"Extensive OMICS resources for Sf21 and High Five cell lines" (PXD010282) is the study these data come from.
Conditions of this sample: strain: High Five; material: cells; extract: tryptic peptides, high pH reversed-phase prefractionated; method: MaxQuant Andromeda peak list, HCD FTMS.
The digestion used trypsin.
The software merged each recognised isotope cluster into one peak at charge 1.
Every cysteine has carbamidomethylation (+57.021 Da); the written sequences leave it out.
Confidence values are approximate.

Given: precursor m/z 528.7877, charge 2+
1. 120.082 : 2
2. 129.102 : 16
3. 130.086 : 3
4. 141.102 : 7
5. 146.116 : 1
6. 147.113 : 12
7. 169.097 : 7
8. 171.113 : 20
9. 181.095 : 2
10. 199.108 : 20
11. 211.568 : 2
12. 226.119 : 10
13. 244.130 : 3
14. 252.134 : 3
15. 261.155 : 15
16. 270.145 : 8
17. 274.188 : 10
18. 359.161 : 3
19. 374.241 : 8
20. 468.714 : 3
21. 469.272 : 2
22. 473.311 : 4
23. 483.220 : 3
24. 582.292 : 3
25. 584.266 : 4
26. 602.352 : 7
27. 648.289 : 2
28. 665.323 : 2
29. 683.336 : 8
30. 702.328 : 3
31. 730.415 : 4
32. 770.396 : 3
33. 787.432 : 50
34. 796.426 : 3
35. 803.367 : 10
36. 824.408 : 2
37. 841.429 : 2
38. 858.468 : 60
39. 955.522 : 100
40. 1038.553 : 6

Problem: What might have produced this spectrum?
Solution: TPAGQEVLNK
How sure: very high

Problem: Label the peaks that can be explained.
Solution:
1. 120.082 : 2 n/a
2. 129.102 : 16 y(1)-H2O
3. 130.086 : 3 y(1)-NH3
4. 141.102 : 7 internal PA-CO
5. 146.116 : 1 n/a
6. 147.113 : 12 y(1)
7. 169.097 : 7 internal PA
8. 171.113 : 20 a(2)
9. 181.095 : 2 b(2)-H2O
10. 199.108 : 20 b(2)
11. 211.568 : 2 n/a
12. 226.119 : 10 internal PAG
13. 244.130 : 3 y(2)-NH3
14. 252.134 : 3 b(3)-H2O
15. 261.155 : 15 y(2)
16. 270.145 : 8 b(3)
17. 274.188 : 10 n/a
18. 359.161 : 3 n/a
19. 374.241 : 8 y(3)
20. 468.714 : 3 n/a
21. 469.272 : 2 n/a
22. 473.311 : 4 y(4)
23. 483.220 : 3 internal PAGQE
24. 582.292 : 3 internal PAGQEV
25. 584.266 : 4 b(6)
26. 602.352 : 7 y(5)
27. 648.289 : 2 n/a
28. 665.323 : 2 b(7)-H2O
29. 683.336 : 8 b(7)
30. 702.328 : 3 n/a
31. 730.415 : 4 y(6)
32. 770.396 : 3 y(7)-NH3
33. 787.432 : 50 y(7)
34. 796.426 : 3 b(8)
35. 803.367 : 10 n/a
36. 824.408 : 2 n/a
37. 841.429 : 2 n/a
38. 858.468 : 60 y(8)
39. 955.522 : 100 y(9)
40. 1038.553 : 6 n/a

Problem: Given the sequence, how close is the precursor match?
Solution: Error -0.3 ppm vs. calculated m/z 528.7878.

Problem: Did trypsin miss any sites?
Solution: No missed sites.

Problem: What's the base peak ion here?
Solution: You are looking at y(9) at m/z 955.522, which corresponds to the last 9 residues (PAGQEVLNK), charge 1+.